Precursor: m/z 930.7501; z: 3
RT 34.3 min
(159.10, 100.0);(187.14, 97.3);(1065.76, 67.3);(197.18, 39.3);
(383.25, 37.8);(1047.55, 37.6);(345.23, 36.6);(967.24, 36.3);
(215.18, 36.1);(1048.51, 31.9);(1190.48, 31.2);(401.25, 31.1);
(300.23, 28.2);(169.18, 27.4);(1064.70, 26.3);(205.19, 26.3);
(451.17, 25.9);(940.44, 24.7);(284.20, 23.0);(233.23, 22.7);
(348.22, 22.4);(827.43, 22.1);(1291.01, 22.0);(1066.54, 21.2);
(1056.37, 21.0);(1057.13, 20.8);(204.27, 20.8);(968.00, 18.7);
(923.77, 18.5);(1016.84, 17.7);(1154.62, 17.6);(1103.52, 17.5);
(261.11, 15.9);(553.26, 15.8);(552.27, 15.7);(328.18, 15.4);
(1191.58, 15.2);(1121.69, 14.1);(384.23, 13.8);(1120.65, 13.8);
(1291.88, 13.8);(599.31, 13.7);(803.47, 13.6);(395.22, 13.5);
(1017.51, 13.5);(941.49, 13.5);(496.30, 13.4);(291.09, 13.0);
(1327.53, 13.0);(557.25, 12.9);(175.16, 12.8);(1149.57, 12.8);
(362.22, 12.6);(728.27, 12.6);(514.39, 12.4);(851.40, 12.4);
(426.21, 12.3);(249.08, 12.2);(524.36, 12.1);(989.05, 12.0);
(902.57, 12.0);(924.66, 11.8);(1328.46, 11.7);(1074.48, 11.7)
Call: SVLTMEPVSFENEHSYLCTATCGSGK
Probability correct: 99%
Modified residues: none
Bonds covered: 18 of 25
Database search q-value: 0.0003
Measured neutral mass: 2789.228 Da
Residues whose order the peaks leave open: S1-V2, M5-E6, F10-E11, N12-E13, C18-A20, G25-K26
Fragment assignments: 204.27 y2, 291.09 y3, 348.22 y4, 451.17 y5, 552.27 y6, 827.43 y9, 940.44 y10, 1103.52 y11, 1190.48 y12, 1327.53 y13, 524.36 y15+++, 923.77 y17++, 967.24 y18++, 1016.84 y19++, 1065.76 y20++, 187.14 b2, 300.23 b3, 401.25 b4, 169.18 b2-H2O, 383.25 b4-H2O, 159.10 a2, 384.23 b4-H2O 13C, 941.49 y10 13C, 1191.58 y12 13C, 1328.46 y13 13C

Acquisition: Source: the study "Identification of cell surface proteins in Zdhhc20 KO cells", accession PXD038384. This one is from Mus musculus. The sample: material: pancreatic cancer cells; genotype: wild type (parental); extract: cell surface biotinylation enrichment. Digestion protease: trypsin. Fragment spectra were generated by HCD and measured on Orbitrap Fusion Lumos. Fragment m/z values are accurate only to about 0.5.